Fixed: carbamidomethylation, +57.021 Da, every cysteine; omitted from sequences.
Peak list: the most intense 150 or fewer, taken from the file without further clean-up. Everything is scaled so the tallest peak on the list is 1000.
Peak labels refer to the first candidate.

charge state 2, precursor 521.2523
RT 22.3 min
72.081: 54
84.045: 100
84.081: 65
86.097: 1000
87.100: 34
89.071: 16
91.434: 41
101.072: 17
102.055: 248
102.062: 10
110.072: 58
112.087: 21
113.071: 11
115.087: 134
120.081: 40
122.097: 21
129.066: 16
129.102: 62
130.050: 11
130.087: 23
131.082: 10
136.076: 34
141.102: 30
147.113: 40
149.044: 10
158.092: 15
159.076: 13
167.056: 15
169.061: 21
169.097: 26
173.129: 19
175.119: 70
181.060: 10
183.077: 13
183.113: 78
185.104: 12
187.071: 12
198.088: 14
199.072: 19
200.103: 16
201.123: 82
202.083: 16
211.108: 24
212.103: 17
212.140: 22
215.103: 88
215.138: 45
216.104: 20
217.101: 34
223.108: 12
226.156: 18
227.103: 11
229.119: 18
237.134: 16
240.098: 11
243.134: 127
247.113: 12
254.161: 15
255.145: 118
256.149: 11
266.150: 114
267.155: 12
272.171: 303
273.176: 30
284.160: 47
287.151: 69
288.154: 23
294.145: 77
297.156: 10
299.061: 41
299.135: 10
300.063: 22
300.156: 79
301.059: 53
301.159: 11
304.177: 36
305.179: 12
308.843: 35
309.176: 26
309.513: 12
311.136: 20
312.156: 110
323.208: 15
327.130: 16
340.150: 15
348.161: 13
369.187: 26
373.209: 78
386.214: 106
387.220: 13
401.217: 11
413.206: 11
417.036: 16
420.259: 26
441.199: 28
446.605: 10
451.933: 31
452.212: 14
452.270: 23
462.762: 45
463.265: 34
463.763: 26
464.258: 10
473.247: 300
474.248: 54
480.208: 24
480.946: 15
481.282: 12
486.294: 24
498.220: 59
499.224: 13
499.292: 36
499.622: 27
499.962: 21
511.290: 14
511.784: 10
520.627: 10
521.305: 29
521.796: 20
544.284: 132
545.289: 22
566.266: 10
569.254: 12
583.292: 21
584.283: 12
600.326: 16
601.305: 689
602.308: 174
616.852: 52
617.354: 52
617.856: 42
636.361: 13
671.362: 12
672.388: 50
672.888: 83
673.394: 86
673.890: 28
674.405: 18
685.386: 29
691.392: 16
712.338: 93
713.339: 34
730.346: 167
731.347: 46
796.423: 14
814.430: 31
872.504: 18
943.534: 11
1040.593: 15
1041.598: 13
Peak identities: y1 = 175.12 | y2 = 272.17 | y3 = 386.21 | y4 = 473.25 | y5 = 544.28 | y6 = 601.31 | y7 = 730.35 | b2 = 199.07 | b3 = 312.16 | b4 = 441.20 | b5 = 498.22 | b6 = 569.25 | y1-NH3 = 158.09 | y2-H2O = 254.16 | y2-NH3 = 255.15 | y3-NH3 = 369.19 | y6-H2O = 583.29 | y6-NH3 = 584.28 | y7-H2O = 712.34 | b2-H2O = 181.06 | b3-H2O = 294.15 | b5-H2O = 480.21 | a1 = 84.05 | a3 = 284.16 | a4 = 413.21 | int(GA) = 129.07 | int(AS-CO) = 131.08 | int(AS) = 159.08 | int(EG-H2O) = 169.06 | int(SL-CO) = 173.13 | int(SL-H2O) = 183.11 | int(EG) = 187.07 | int(SL) = 201.12 | int(SN) = 202.08 | int(NP) = 212.10 | int(LE-CO) = 215.14 | int(LE) = 243.13 | int(SNP) = 299.14 | int(LEG) = 300.16 | imm. L/I = 86.10 | imm. Q = 101.07 | imm. E = 102.06 | imm. R-NH3 = 112.09 | imm. L/I iso1 = 87.10 | y2-NH3 iso1 = 256.15 | y2 iso1 = 273.18 | int(LEG) iso1 = 301.16 | y3 iso1 = 387.22 | y4 iso1 = 474.25 | b5 iso1 = 499.22 | y5 iso1 = 545.29 | y6 iso1 = 602.31 | y7-H2O iso1 = 713.34 | y7 iso1 = 731.35
Putative peptide: [Gln->pyro-Glu]-QSLEGASNPR
Estimated confidence: 99%
Modified residues: cyclisation to pyroglutamate on the N-terminus
Theoretical neutral mass: 1040.4887 Da
Mass error: +1.3 ppm
Explained intensity: 64%
Bonds covered: 8 of 9
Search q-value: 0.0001
Protein's organism: Mus musculus
Measured neutral mass: 1040.490 Da

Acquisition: The analysed material came from Mus musculus. Conditions of this sample: strain: B16F10; material: cells; genotype: stable expression of TurboID-MFN2; extract: streptavidin pull-down of biotinylated proteins. Cleaved with trypsin. Instrument = Q Exactive; fragmentation = HCD.